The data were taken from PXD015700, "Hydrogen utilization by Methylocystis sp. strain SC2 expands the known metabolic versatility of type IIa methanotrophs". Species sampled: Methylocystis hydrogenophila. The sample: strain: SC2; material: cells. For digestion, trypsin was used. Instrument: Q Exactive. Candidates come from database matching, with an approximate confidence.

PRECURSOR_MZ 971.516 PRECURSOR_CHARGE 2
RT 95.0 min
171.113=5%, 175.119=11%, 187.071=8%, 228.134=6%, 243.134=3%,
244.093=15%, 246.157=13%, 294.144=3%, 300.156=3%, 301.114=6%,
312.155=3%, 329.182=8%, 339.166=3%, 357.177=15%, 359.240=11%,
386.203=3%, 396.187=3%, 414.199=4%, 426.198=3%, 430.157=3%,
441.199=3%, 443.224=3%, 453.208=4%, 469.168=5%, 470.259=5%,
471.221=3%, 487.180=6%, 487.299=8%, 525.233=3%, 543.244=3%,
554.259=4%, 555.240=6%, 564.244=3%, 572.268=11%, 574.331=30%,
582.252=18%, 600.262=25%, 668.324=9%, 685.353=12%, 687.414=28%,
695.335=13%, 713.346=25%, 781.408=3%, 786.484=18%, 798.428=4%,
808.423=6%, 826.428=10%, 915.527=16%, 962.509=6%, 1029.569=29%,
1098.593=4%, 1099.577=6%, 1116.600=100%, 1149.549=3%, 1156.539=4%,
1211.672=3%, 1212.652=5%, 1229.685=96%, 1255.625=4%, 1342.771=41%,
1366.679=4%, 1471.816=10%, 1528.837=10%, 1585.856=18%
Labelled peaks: 171.113 b2, 175.119 y1, 187.071 int. GE, 228.134 b3, 243.134 int. EI, 244.093 int. NE, 246.157 y2, 300.156 int. GEI, 301.114 int. GGEG, 329.182 a4, 339.166 b4-H2O, 357.177 b4, 359.240 y3, 386.203 a5, 396.187 b5-H2O, 414.199 b5, 443.224 a6, 453.208 b6-H2O, 471.221 b6, 487.299 y4, 572.268 a7, 574.331 y5, 582.252 b7-H2O, 600.262 b7, 685.353 a8, 687.414 y6, 695.335 b8-H2O, 713.346 b8, 786.484 y7, 808.423 b9-H2O, 826.428 b9, 915.527 y8, 962.509 precursor-H2O^2, 1029.569 y9, 1098.593 y10-H2O, 1099.577 y10-NH3, 1116.600 y10, 1156.539 b12, 1211.672 y11-H2O, 1212.652 y11-NH3, 1229.685 y11, 1255.625 b13, 1342.771 y12, 1471.816 y13, 1528.837 y14, 1585.856 y15
Sequence: LGGEGGEILSNEVLSQIAR
ID confidence: confident
Other candidates: n/a
Mods: none; Chemical formula: C82H140N24O30; Explained intensity: 90%; Cleavages seen: 17 of 18